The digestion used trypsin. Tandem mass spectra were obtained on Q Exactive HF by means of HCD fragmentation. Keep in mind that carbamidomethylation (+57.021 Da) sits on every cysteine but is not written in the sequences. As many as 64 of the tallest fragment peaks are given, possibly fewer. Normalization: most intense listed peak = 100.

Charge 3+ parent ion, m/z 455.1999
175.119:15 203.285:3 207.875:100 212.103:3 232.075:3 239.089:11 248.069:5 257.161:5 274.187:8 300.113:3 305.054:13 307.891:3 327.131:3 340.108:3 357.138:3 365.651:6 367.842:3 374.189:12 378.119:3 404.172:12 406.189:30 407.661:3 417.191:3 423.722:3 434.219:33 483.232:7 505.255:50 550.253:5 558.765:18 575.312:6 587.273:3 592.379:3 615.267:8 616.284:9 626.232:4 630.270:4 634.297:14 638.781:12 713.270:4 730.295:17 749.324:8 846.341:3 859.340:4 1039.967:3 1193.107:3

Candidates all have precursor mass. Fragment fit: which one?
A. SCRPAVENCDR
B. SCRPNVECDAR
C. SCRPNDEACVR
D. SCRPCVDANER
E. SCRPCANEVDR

Chosen: C (SCRPNDEACVR).

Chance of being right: 99%
Ions assigned:
175.119	y1
212.103	internal PN
232.075	internal AC
248.069	b2
257.161	y2-17
274.187	y2
327.131	internal PND
357.138	b6-17^2
365.651	b6^2
404.172	b3
417.191	y3-17
434.219	y3
483.232	internal RPND
505.255	y4
550.253	y9-17^2
558.765	y9^2
587.273	a5
615.267	b5
616.284	y5-18
630.270	y10-17^2
634.297	y5
638.781	y10^2
713.270	b6-17
730.295	b6
749.324	y6
846.341	y7-17
859.340	b7